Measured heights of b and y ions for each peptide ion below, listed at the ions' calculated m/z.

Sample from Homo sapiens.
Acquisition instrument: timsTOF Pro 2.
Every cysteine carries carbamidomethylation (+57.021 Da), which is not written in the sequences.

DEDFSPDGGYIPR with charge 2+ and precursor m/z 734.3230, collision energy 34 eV
245.08,9.89 "b2"
272.17,12.55 "y2"
360.10,46.46 "b3"
385.26,8.65 "y3"
507.17,22.97 "b4"
548.32,7.78 "y4"
594.20,39.40 "b5"
605.34,7.60 "y5"
662.36,22.44 "y6"
691.26,4.06 "b6"
777.39,6.54 "y7"
806.28,18.73 "b7"
863.31,6.18 "b8"
874.44,100.00 "y8"
920.33,8.48 "b9"
961.47,58.64 "y9"
1083.39,7.78 "b10"
1108.54,7.07 "y10"
1196.47,4.95 "b11"
1223.57,1.77 "y11"

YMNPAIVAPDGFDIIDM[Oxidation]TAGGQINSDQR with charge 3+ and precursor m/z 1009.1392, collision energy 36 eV
295.11,50.49 "b2"
505.24,21.50 "y4"
577.24,11.21 "b5"
690.33,51.42 "b6"
732.36,33.64 "y6"
789.40,33.64 "b7"
860.42,25.24 "y7"
860.43,21.50 "b8"
917.44,20.56 "y8"
974.47,64.50 "y9"
1083.49,100.00 "y20(2+)"
1119.01,95.31 "y21(2+)"
1146.55,32.71 "y11"
1225.09,37.38 "y23(2+)"
1309.13,22.42 "y25(2+)"

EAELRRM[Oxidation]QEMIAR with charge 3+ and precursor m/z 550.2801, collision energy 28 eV
310.17,22.91 "y5(2+)"
359.24,25.10 "y3"
451.73,21.46 "b7(2+)"
515.76,22.91 "b8(2+)"
619.32,100.00 "y5"
902.45,3.64 "b7"
1030.51,10.55 "b8"

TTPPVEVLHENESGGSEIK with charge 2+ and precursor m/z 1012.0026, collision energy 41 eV
496.28,62.94 "b5"
837.47,100.00 "b8"
920.43,70.36 "y9"
974.53,79.64 "b9"
1049.47,96.29 "y10"
1186.53,98.14 "y11"
1527.73,72.22 "y14"

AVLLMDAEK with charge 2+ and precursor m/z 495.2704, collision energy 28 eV
284.20,14.05 "b3"
347.19,13.49 "y3"
397.28,4.21 "b4"
462.22,21.35 "y4"
593.26,80.32 "y5"
706.34,78.96 "y6"
714.39,6.46 "b7"
819.43,100.00 "y7"
918.50,13.49 "y8"

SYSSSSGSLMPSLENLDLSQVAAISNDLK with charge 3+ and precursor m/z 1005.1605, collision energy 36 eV
260.20,80.18 "y2"
465.77,76.22 "y9(2+)"
489.27,62.35 "y4"
576.30,65.33 "y5"
656.25,41.58 "b7"
689.38,56.45 "y6"
743.28,34.64 "b8"
760.42,22.78 "y7"
800.93,39.60 "y15(2+)"
831.46,83.15 "y8"
856.37,88.13 "b9"
930.53,75.24 "y9"
987.41,96.04 "b10"
1014.04,100.00 "y19(2+)"
1058.58,56.45 "y10"
1079.56,24.76 "y20(2+)"
1145.62,40.60 "y11"
1295.16,68.31 "y25(2+)"
1338.67,59.42 "y26(2+)"
1413.62,26.73 "b14"
1527.66,57.42 "b15"

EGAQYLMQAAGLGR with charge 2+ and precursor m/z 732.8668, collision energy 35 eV
232.14,48.14 "y2"
258.11,44.43 "b3"
386.17,89.79 "b4"
402.25,75.00 "y4"
473.28,57.42 "y5"
544.32,85.21 "y6"
549.23,62.94 "b5"
662.31,75.00 "b6"
672.38,62.06 "y7"
793.35,45.36 "b7"
803.42,100.00 "y8"
916.50,18.52 "y9"
921.41,36.11 "b8"
1063.49,37.04 "b10"
1079.57,41.67 "y10"
1207.63,36.11 "y11"

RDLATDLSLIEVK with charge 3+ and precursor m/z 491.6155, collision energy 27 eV
246.18,13.88 "y2"
272.14,11.17 "b2"
336.67,9.31 "b6(2+)"
375.22,2.03 "y3"
385.22,8.46 "b3"
436.73,11.68 "b8(2+)"
456.26,29.79 "b4"
488.31,20.47 "y4"
493.27,9.64 "b9(2+)"
549.81,16.25 "b10(2+)"
557.30,10.83 "b5"
601.36,7.95 "y11(2+)"
601.39,35.38 "y5"
672.33,100.00 "b6"
688.42,58.54 "y6"
785.42,47.22 "b7"
801.51,5.25 "y7"
872.45,7.28 "b8"
916.53,9.31 "y8"
985.53,8.97 "b9"
1017.58,6.09 "y9"

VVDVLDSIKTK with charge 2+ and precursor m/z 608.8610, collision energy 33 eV
248.16,12.47 "y2"
314.17,43.53 "b3"
376.26,18.14 "y3"
413.24,30.15 "b4"
489.34,4.53 "y4"
526.32,12.93 "b5"
576.37,37.65 "y5"
641.35,8.62 "b6"
691.40,46.70 "y6"
728.38,13.61 "b7"
804.48,68.95 "y7"
841.47,8.39 "b8"
903.55,17.24 "y8"
1018.58,100.00 "y9"
1070.61,5.22 "b10"
1117.65,8.62 "y10"

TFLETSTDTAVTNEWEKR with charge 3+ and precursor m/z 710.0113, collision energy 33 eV
249.12,31.74 "b2"
303.21,13.01 "y2"
362.21,16.21 "b3"
431.21,11.87 "y6(2+)"
432.26,15.76 "y3"
481.74,13.24 "y7(2+)"
491.25,15.30 "b4"
531.27,13.93 "y8(2+)"
566.79,6.62 "y9(2+)"
592.30,15.98 "b5"
617.31,9.36 "y10(2+)"
618.34,10.50 "y4"
674.83,6.16 "y11(2+)"
679.33,15.98 "b6"
725.35,20.78 "y12(2+)"
747.38,18.95 "y5"
768.87,30.81 "y13(2+)"
780.38,13.46 "b7"
819.39,36.52 "y14(2+)"
861.42,9.13 "y6"
883.91,46.58 "y15(2+)"
895.40,2.51 "b8"
940.46,100.00 "y16(2+)"
962.47,33.33 "y7"
996.45,5.25 "b9"
1013.99,16.44 "y17(2+)"
1061.54,6.16 "y8"
1067.49,9.81 "b10"
1132.57,12.10 "y9"
1233.62,10.05 "y10"
1267.61,6.16 "b12"
1348.65,12.10 "y11"
1536.73,10.27 "y13"

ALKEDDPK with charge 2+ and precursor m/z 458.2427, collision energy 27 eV
244.17,34.20 "y2"
313.22,16.32 "b3"
359.19,37.89 "y3"
442.27,22.11 "b4"
474.22,22.63 "y4"
557.29,34.20 "b5"
603.26,30.00 "y5"
672.32,100.00 "b6"
731.36,13.16 "y6"
769.37,17.37 "b7"
844.44,27.37 "y7"

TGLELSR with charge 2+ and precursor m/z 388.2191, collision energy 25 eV
262.15,30.57 "y2"
272.16,6.36 "b3"
375.24,88.04 "y3"
504.28,100.00 "y4"
601.32,17.60 "b6"
617.36,39.11 "y5"
674.38,71.63 "y6"

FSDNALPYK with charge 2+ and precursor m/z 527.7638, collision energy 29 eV
350.13,34.11 "b3"
407.23,78.81 "y3"
520.31,52.93 "y4"
535.21,47.07 "b5"
591.35,55.27 "y5"
648.30,44.70 "b6"
705.39,48.24 "y6"
820.42,75.29 "y7"
907.45,100.00 "y8"

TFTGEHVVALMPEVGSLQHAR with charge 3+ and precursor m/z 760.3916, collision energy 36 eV
246.16,20.36 "y2"
249.12,28.22 "b2"
312.68,28.22 "y5(2+)"
383.21,30.71 "y3"
384.71,21.07 "y7(2+)"
434.24,34.28 "y8(2+)"
471.74,23.22 "b9(2+)"
511.27,23.57 "y4"
528.28,64.99 "b10(2+)"
536.24,11.79 "b5"
547.29,100.00 "y10(2+)"
593.80,3.57 "b11(2+)"
612.81,22.50 "y11(2+)"
624.36,15.00 "y5"
669.35,18.21 "y12(2+)"
673.29,7.14 "b6"
704.87,8.57 "y13(2+)"
711.39,37.50 "y6"
754.41,21.07 "y14(2+)"
756.38,26.07 "b14(2+)"
768.41,53.56 "y7"
772.36,24.65 "b7"
784.89,23.57 "b15(2+)"
828.41,16.78 "b16(2+)"
867.48,62.84 "y8"
871.43,57.13 "b8"
872.47,34.64 "y16(2+)"
942.47,34.28 "b9"
996.52,31.08 "y9"
1016.03,13.22 "y19(2+)"
1017.51,13.22 "b19(2+)"
1055.55,51.07 "b10"
1089.56,4.64 "y20(2+)"
1093.57,60.35 "y10"
1186.59,16.78 "b11"
1224.62,3.93 "y11"